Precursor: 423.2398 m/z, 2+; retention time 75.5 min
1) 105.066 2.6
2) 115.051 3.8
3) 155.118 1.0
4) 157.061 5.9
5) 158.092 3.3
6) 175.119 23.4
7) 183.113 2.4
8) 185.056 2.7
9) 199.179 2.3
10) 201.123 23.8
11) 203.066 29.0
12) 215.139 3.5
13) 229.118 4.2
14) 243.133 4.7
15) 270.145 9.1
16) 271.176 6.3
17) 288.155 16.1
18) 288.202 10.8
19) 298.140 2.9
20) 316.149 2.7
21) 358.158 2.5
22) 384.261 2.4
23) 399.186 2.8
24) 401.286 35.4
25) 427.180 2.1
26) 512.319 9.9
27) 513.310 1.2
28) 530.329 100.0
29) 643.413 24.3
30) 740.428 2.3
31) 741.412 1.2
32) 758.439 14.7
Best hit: SN[Deamidated]LELLR (very high)
Molecular formula: C36H64N10O13
Error: -0.5 ppm
Observed mass: 844.465 Da
What each peak is:
| m/z | ion |
|---|---|
| 158.09 | y1-NH3 |
| 175.12 | y1 |
| 185.06 | b2-H2O |
| 201.12 | N[Deamidated]L-CO internal |
| 203.07 | b2 |
| 215.14 | LE-CO internal |
| 229.12 | N[Deamidated]L internal |
| 243.13 | LE internal |
| 271.18 | y2-NH3 |
| 288.16 | a3 |
| 288.20 | y2 |
| 298.14 | b3-H2O |
| 316.15 | b3 |
| 358.16 | N[Deamidated]LE internal |
| 384.26 | y3-NH3 |
| 401.29 | y3 |
| 427.18 | b4-H2O |
| 512.32 | y4-H2O |
| 530.33 | y4 |
| 643.41 | y5 |
| 740.43 | y6-H2O |
| 741.41 | y6-NH3 |
| 758.44 | y6 |

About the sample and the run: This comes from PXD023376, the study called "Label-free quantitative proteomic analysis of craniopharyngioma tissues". The biological source of the sample is Homo sapiens. Recorded for this sample: material: tumor tissue; clinical group: adamantinomatous craniopharyngioma. Proteolytic enzyme: trypsin. MS2 spectra: HCD, acquired on Q Exactive Plus.